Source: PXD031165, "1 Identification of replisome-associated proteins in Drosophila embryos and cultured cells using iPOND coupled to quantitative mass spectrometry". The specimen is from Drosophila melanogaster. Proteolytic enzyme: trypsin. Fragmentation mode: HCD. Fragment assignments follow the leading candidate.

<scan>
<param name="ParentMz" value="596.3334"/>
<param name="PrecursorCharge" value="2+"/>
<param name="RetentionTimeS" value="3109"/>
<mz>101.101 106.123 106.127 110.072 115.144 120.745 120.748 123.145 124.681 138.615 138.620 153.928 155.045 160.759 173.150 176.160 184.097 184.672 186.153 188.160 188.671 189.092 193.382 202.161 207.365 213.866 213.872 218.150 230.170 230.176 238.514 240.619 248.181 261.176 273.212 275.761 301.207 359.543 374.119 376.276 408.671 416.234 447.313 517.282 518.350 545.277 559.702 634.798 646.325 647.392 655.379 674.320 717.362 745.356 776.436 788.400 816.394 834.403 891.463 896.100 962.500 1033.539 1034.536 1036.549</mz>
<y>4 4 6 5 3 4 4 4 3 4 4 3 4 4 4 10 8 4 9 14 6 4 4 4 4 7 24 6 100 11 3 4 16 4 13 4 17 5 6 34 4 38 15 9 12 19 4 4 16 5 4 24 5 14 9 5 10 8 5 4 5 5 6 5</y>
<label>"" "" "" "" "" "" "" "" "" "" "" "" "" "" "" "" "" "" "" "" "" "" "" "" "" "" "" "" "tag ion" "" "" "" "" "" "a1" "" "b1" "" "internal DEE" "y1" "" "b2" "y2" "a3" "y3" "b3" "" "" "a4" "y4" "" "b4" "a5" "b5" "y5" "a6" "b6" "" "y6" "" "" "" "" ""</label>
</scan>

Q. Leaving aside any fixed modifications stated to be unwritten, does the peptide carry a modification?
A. Yes. Modification entry: a TMT 6/10/11-plex tag on the N-terminus and a TMT 6/10/11-plex tag on K7.

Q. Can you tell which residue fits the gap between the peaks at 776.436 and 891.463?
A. The spacing comes out at 115.027. That corresponds to aspartate (D), residue mass 115.027.

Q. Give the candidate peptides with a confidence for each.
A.
- (+229.16)-ADEEAAK(+229.16): 99%